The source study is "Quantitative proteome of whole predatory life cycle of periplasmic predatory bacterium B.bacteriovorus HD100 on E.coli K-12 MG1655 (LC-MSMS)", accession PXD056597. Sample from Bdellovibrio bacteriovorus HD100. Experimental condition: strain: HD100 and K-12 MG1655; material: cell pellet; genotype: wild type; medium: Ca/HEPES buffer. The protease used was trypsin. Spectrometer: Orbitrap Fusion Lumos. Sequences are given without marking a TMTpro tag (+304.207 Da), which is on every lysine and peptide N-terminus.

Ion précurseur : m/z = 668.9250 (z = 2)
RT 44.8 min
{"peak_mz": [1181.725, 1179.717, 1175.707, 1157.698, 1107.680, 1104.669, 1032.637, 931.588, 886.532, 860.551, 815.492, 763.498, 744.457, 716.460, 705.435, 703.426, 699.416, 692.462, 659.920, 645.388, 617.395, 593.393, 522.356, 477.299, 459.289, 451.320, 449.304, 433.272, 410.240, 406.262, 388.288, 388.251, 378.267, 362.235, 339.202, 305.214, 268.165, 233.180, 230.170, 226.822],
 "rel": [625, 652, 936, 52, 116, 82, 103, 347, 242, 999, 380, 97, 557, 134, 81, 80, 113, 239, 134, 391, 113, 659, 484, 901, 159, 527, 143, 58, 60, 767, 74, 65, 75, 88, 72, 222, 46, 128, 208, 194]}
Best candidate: TAPAVAAK, 99%
Mods: only the fixed ones | Precursor mass error: -1.3 ppm | Intensity explained: 68% | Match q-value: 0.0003 | Source protein: Branched-chain amino acid transport system substrate-binding protein (livJ, Q6MGQ1) | Taxon: Bdellovibrio bacteriovorus
Interpreted peaks:
* 268.165 = int. PAV
* 305.214 = cleaved tag
* 339.202 = int. APAV
* 378.267 = a1
* 406.262 = b1
* 410.240 = int. PAVAA
* 449.304 = a2
* 451.320 = y1
* 459.289 = b2-H2O
* 477.299 = b2
* 522.356 = y2
* 593.393 = y3
* 617.395 = a4
* 645.388 = b4
* 659.920 = precursor-H2O^2+
* 692.462 = y4
* 716.460 = a5
* 744.457 = b5
* 763.498 = y5
* 815.492 = b6
* 860.551 = y6
* 886.532 = b7
* 931.588 = y7